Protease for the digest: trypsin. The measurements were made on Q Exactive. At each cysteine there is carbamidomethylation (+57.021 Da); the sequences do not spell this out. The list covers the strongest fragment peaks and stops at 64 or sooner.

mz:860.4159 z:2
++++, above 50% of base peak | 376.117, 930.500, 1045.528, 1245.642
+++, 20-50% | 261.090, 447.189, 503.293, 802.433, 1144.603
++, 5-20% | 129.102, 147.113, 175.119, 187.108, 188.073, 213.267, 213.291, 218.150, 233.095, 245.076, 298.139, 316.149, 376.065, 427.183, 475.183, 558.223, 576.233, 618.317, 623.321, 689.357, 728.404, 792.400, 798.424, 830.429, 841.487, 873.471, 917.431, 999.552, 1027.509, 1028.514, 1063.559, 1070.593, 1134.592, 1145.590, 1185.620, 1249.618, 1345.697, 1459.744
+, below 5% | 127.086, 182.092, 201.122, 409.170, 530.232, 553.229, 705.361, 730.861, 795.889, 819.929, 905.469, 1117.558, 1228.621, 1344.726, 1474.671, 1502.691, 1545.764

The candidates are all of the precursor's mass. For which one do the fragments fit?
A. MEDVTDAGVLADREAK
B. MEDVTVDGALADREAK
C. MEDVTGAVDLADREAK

MEDVTVDGALADREAK, option B. b and y ion matches: 16 for A, 19 for B and 16 for C.

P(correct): 99%
Ion assignments: 129.102 y1-H2O+; 147.113 y1+; 201.122 y2-NH3+; 218.150 y2+; 233.095 a2+; 245.076 int(ED); 261.090 b2+; 298.139 int(DVT-H2O); 316.149 int(DVT); 376.117 b3+; 447.189 a4+; 475.183 b4+; 503.293 y4+; 558.223 b5-H2O+; 576.233 b5+; 618.317 y5+; 623.321 y12++; 689.357 y6+; 802.433 y7+; 873.471 y8+; 930.500 y9+; 1027.509 y10-H2O+; 1028.514 y10-NH3+; 1045.528 y10+; 1144.603 y11+; 1228.621 y12-NH3+; 1245.642 y12+; 1344.726 y13+; 1459.744 y14+; 1502.691 b14+